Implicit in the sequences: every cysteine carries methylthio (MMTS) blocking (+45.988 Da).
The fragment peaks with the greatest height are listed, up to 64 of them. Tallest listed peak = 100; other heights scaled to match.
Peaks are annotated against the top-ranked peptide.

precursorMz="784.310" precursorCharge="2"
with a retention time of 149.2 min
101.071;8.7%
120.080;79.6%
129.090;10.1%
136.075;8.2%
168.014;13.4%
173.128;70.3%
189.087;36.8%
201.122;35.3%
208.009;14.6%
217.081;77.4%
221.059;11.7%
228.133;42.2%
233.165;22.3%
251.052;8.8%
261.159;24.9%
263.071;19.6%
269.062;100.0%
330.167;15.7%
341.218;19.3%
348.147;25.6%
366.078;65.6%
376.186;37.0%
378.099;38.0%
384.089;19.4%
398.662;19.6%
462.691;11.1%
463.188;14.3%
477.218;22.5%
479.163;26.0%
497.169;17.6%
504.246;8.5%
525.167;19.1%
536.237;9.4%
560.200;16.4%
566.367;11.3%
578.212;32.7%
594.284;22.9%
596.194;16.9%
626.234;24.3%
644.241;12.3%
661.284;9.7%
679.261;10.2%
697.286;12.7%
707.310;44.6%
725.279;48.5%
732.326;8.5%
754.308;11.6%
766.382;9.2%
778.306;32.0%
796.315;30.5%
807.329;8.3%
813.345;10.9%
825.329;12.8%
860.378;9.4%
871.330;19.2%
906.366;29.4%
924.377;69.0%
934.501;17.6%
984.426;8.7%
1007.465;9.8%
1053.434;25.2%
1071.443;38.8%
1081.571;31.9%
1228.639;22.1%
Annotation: 168.014 y1 +C, 269.062 y2 +T, 384.089 y3 +D, 497.169 y4 +L, 644.241 y5 +F, 201.122 b2 +TV, 463.188 b4 +M[Oxidation]D, 578.212 b5 +D, 725.279 b6 +F, 796.315 b7 +A, 924.377 b8 +Q, 1071.443 b9 +F, 251.052 y2-H2O, 366.078 y3-H2O, 479.163 y4-H2O, 626.234 y5-H2O, 825.329 y7-H2O, 560.200 b5-H2O, 661.284 b6-CH4SO, 778.306 b7-H2O, 860.378 b8-CH4SO, 906.366 b8-H2O, 1053.434 b9-H2O, 173.128 a2, 697.286 a6, 189.087 int. DT-CO, 217.081 int. DT, 233.165 int. FL-CO, 261.159 int. FL, 263.071 int. M[Oxidation]D, 330.167 int. LDT, 376.186 int. FLD, 378.099 int. M[Oxidation]DD, 504.246 int. QFLD, 525.167 int. M[Oxidation]DDF, 101.071 imm(Q), 120.080 imm(F)
Peptide call: TVM[Oxidation]DDFAQFLDTC
Confidence: 0.99
Formula: C66H98N14O24S3; Calculated mass: 1566.6041 Da; Observed mass: 1566.605 Da; Cleavage: one end was not made by the enzyme

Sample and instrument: The proteins underwent trypsin digestion. Recorded on LTQ Orbitrap Elite.